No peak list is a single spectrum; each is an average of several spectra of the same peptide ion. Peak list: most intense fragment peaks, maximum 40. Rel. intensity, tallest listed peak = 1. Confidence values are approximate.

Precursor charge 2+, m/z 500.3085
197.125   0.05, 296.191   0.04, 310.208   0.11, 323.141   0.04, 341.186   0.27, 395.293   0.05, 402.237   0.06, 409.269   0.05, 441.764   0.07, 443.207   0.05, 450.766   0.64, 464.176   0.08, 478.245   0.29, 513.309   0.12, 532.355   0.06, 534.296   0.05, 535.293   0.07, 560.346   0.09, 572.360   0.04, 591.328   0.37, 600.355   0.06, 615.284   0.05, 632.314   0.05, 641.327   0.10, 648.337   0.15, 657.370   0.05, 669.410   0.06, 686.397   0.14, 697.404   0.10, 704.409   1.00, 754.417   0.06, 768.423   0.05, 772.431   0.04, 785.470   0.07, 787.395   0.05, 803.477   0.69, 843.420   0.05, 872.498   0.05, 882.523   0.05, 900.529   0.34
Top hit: VPVLIHHGK
P(correct): 99%
PTMs: none
Molecular formula: C47H78N14O10
Theoretical neutral mass: 998.6025 Da
Share of listed intensity explained: 71%
Annotation:
197.125,b2
296.191,b3
310.208,internal PVL
341.186,y3
402.237,y7²⁺
409.269,b4
450.766,y8²⁺
478.245,y4
560.346,internal PVLIH
591.328,y5
697.404,internal PVLIHH
704.409,y6
803.477,y7
900.529,y8

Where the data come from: Species of origin: Zea mays. Precursor fragmentation: CID.